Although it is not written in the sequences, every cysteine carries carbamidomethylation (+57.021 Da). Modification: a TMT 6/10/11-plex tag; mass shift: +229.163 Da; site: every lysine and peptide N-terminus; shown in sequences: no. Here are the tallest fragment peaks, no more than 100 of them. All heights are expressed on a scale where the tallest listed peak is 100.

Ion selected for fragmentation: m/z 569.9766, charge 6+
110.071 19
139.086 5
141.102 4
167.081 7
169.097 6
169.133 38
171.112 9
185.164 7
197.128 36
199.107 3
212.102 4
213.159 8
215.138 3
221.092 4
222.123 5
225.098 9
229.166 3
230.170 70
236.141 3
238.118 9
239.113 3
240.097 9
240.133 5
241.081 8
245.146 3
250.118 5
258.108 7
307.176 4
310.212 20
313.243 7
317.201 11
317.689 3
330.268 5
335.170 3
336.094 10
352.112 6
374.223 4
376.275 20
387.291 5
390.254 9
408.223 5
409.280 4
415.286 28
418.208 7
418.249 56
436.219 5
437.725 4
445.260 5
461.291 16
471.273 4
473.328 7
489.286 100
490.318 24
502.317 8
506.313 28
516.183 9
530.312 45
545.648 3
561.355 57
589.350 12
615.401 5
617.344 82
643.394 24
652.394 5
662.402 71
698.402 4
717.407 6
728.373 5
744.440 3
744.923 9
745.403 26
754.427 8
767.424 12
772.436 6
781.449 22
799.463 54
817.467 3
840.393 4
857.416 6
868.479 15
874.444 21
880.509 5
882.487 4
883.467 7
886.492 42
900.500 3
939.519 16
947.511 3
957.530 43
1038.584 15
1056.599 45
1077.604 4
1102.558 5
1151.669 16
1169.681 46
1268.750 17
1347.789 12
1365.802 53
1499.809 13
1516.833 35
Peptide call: STAQQELDGKPAS(ph)PTPVIVASHTANK
Confidence: 65%
Alternatives: STAQQELDGKPASPT(ph)PVIVASHTANK 35%
Neutral mass: 3413.816 Da
Peak annotations under the best match:
376.275  y1+
490.318  y2+
561.355  y3+
662.402  y4+
799.463  y5+
886.492  y6+
957.530  y7+
1056.599  y8+
1169.681  y9+
1268.750  y10+
1365.802  y11+
317.201  b1+
418.249  b2+
489.286  b3+
617.344  b4+
745.403  b5+
874.444  b6+
1102.558  b8+
1516.833  b10+
781.449  y5-H2O+
868.479  y6-H2O+
939.519  y7-H2O+
1038.584  y8-H2O+
1151.669  y9-H2O+
1347.789  y11-H2O+
471.273  b3-H2O+
728.373  b5-NH3+
857.416  b6-NH3+
1499.809  b10-NH3+
390.254  a2+
461.291  a3+
589.350  a4+
717.407  a5+
141.102  PA-CO internal
169.097  PA internal
169.133  PV-CO internal
171.112  VA internal
185.164  VI-CO internal
197.128  PV internal
199.107  PT internal
213.159  VI internal
225.098  SH internal
239.113  HT internal
240.097  QE-H2O internal
258.108  QE internal
310.212  PVI internal
336.094  PAS(ph) internal
387.291  GK-CO internal
409.280  PVIV internal
415.286  GK internal
530.312  DGK internal
643.394  LDGK internal
110.071  immonium H
230.170  intact tag

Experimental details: Material from Homo sapiens was analysed. Conditions of this sample: strain: hiPSC-derived retinal pigment epithelium (from IMR-90 fibroblast iPSCs); material: cells. Protease used: trypsin. The data come from Q Exactive. Note that fragments of known charge are reported as if singly charged.